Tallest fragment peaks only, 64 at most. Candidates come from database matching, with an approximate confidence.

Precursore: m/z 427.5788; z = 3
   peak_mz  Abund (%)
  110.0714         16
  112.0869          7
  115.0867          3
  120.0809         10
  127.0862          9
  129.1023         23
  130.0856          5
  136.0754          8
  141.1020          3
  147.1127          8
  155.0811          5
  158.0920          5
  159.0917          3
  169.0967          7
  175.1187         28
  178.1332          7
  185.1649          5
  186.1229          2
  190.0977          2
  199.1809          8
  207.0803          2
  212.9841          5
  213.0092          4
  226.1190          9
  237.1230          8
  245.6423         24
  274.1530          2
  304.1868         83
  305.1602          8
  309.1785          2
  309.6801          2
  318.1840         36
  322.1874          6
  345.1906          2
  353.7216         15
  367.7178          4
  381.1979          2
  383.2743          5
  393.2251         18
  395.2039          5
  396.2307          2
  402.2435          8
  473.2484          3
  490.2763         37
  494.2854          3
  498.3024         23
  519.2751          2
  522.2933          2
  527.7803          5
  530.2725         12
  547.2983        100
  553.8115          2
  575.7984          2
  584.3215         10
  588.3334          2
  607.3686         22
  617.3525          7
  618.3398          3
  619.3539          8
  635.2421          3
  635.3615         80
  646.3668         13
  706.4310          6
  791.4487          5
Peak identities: 175.1187 = y1, 322.1874 = y2, 393.2251 = y3, 490.2763 = y4, 245.6423 = y4(2+), 547.2983 = y5, 274.1530 = y5(2+), 646.3668 = y6, 527.7803 = y9(2+), 584.3215 = y10(2+), 383.2743 = b3, 498.3024 = b4, 635.3615 = b5, 318.1840 = b5(2+), 367.7178 = b6(2+), 791.4487 = b7, 396.2307 = b7(2+), 553.8115 = b10(2+), 158.0920 = y1-17, 305.1602 = y2-17, 473.2484 = y4-17, 530.2725 = y5-17, 617.3525 = b5-18, 618.3398 = b5-17, 309.1785 = b5-18(2+), 199.1809 = a2, 607.3686 = a5, 127.0862 = internal GP-28, 141.1020 = internal PA-28, 155.0811 = internal GP, 169.0967 = internal PA, 226.1190 = internal GPA, 110.0714 = imm(H), 112.0869 = imm(R-17), 120.0809 = imm(F)
Sequence: LIRDHVGPAFR (0.99)
Chemical formula: C58H93N19O14
Theoretical neutral mass: 1279.7149 Da
Cleavages seen: 10 of 10
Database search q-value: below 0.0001
Organism: Dreissena polymorpha

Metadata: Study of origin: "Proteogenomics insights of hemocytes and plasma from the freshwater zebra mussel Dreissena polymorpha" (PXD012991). Origin (species): Dreissena polymorpha. The proteins had been digested by trypsin. Mass spectrometer used: Q Exactive.